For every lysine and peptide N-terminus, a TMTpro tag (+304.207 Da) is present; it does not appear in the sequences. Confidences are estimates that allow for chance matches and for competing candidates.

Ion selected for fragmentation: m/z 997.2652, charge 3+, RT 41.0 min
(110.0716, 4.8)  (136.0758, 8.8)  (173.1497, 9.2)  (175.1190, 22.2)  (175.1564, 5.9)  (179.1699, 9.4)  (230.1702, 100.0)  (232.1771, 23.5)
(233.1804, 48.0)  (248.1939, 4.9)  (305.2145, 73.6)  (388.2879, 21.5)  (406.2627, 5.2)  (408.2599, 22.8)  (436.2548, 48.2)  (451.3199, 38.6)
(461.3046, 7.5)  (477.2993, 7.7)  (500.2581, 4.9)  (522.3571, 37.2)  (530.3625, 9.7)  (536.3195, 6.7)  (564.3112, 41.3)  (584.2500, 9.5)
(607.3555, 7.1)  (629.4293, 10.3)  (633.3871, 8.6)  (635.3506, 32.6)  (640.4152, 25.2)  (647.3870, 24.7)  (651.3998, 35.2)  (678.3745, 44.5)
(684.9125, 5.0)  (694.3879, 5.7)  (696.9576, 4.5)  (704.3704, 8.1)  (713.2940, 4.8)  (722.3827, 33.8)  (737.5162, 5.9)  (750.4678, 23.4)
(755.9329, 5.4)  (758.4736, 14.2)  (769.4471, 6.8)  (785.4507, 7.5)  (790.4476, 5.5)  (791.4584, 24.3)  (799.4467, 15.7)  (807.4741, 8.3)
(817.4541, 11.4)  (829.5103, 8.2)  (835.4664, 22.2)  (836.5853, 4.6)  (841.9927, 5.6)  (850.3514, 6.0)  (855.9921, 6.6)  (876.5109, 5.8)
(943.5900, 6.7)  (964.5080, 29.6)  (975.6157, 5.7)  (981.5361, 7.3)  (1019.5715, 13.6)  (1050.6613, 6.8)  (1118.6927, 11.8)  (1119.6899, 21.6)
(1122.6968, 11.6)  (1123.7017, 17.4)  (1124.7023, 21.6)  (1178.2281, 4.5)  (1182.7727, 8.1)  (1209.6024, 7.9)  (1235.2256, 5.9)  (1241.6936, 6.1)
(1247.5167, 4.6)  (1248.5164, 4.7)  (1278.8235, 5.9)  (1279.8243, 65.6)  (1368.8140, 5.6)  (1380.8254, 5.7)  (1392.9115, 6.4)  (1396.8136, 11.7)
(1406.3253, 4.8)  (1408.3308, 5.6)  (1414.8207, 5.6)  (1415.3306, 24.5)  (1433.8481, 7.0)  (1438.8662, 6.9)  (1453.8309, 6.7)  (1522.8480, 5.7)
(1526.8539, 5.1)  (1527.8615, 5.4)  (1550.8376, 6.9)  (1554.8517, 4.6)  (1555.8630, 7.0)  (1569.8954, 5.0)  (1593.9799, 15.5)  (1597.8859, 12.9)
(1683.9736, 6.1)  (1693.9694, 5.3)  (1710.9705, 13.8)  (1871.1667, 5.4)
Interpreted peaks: y1 at 451.3199 | y2 at 522.3571 | y3 at 651.3998 | y4 at 750.4678 | y5 at 1182.7727 | y6 at 1279.8243 | y6(2+) at 640.4152 | y7 at 1392.9115 | y7(2+) at 696.9576 | y10 at 1593.9799 | y14(2+) at 1178.2281 | b1 at 436.2548 | b2 at 564.3112 | b3 at 635.3506 | b4 at 722.3827 | b5 at 835.4664 | b6 at 964.5080 | b7 at 1396.8136 | b8 at 1453.8309 | b9(2+) at 755.9329 | b10 at 1597.8859 | b10(2+) at 799.4467 | b11 at 1710.9705 | b11(2+) at 855.9921 | y3-H2O at 633.3871 | b4-H2O at 704.3704 | b5-H2O at 817.4541 | b10-H2O(2+) at 790.4476 | a1 at 408.2599 | a2 at 536.3195 | a3 at 607.3555 | a4 at 694.3879 | a5 at 807.4741 | a7 at 1368.8140 | a10 at 1569.8954 | internal-PK at 530.3625 | internal-PKV at 629.4293 | internal-PKVE at 758.4736 | internal-PKVEA at 829.5103 | intact tag at 305.2145
Assignment: MQASIEKGGSLPKVEAK
Confidence: 99%
Calculated monoisotopic mass: 2988.7788 Da | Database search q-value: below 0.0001 | Species: Homo sapiens | Precursor neutral mass: 2988.774 Da | Residues whose order the peaks leave open: none

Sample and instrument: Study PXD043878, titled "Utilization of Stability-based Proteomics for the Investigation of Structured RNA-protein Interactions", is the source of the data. Sample from Homo sapiens. Recorded for this sample: strain: LNCaP; material: nuclear lysate. Enzyme: trypsin. The peptide ions were fragmented by HCD; the mass spectrometer was Orbitrap Exploris 480.